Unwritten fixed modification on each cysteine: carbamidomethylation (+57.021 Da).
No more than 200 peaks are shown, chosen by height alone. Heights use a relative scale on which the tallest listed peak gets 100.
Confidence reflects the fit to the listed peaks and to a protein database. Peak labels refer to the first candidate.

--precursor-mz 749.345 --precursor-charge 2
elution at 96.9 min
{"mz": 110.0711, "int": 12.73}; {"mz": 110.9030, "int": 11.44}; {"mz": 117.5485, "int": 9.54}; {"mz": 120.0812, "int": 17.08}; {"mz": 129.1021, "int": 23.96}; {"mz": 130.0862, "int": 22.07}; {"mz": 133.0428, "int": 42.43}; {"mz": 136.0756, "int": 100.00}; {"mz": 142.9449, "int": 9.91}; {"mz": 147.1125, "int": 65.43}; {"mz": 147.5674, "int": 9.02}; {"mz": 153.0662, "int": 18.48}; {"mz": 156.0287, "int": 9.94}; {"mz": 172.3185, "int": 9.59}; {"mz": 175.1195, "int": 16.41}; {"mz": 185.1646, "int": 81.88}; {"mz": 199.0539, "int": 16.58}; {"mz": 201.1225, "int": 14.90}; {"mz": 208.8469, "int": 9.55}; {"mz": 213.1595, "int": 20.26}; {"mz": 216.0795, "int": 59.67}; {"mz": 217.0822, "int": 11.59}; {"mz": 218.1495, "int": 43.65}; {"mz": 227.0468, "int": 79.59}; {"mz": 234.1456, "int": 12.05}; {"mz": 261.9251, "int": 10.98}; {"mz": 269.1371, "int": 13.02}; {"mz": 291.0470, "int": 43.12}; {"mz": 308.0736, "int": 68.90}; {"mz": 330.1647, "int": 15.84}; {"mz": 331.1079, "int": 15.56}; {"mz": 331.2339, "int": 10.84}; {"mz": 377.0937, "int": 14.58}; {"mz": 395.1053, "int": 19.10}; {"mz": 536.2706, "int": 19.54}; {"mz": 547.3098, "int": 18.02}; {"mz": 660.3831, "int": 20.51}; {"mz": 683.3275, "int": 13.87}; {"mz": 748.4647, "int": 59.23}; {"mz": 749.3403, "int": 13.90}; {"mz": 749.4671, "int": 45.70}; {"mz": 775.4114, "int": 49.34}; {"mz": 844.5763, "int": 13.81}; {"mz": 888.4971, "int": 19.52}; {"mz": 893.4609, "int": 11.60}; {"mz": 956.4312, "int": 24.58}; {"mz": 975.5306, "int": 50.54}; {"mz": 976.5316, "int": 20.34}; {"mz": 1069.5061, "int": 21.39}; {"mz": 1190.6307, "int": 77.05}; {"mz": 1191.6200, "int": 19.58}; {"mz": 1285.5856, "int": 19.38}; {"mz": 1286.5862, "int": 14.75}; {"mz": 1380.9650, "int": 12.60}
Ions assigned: y(1)-H2O (129.1021), y(1)-NH3 (130.0862), a(1) (133.0428), y(1) (147.1125), y(2)-NH3 (201.1225), internal SE (217.0822), y(2) (218.1495), b(2) (308.0736), internal LSE (330.1647), b(3)-CH4SO (331.1079), y(3) (331.2339), b(3)-H2O (377.0937), b(3) (395.1053), y(5) (547.3098), y(6) (660.3831), y(7) (775.4114), y(8) (888.4971), y(9) (975.5306), y(9) M+1 (976.5316), y(11) (1190.6307)
Proposed peptide: CM[+15.9949]SQSLDLSELAK
Certainty: 0.90
Not ruled out: none found
PTMs: oxidation on M2 | Matched intensity: 42% | Source protein: ARF GTPase-activating protein GIT1 (Git1, Q68FF6) | Protein positions: 259-271 | Taxon: Mus musculus | Neutral mass: 1496.675 Da | Residues the ladder does not order: C1-M2, S9-E10

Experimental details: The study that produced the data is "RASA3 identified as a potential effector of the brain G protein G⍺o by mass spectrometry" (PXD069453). This one is from Mus musculus. Recorded for this sample: material: whole brain lysate immunoprecipitate; treatment: control IgG IP; extract: gel plug in-gel tryptic digest. Protease: trypsin. Spectra were recorded on Q Exactive Plus using HCD fragmentation.